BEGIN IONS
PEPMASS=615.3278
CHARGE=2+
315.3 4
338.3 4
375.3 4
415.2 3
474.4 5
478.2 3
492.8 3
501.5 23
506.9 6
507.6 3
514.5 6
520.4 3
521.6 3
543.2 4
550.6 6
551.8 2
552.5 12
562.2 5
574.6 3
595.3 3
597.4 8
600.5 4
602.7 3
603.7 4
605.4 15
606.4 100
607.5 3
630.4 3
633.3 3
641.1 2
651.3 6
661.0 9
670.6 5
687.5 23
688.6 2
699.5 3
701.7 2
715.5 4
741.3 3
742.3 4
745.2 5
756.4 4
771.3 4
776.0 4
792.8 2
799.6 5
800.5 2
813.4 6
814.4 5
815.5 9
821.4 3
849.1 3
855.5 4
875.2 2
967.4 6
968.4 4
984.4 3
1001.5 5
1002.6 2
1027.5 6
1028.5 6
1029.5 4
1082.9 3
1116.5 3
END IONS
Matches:
1. IDWQGGVVEVK (prob. 0.99)
Modifications: none | Matched intensity: 46% | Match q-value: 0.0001 | Precursor neutral mass: 1228.641 Da | Order taken from the database: I1-D2, G6-V7, E9-K11
Annotated peaks:
y3	375.3
b3	415.2
y4	474.4
y9++	501.5
b4	543.2
p-H2O++	606.4
y6	630.4
y7	687.5
y7 isotope	688.6
b7	756.4
y8	815.5
b8	855.5
y9	1001.5
y9 isotope	1002.6

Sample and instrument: Organisms in this study: Bathymodiolus thermophilus and Bathymodiolus azoricus. enzyme=trypsin. The fragment scans are low resolution (about ±0.5 m/z).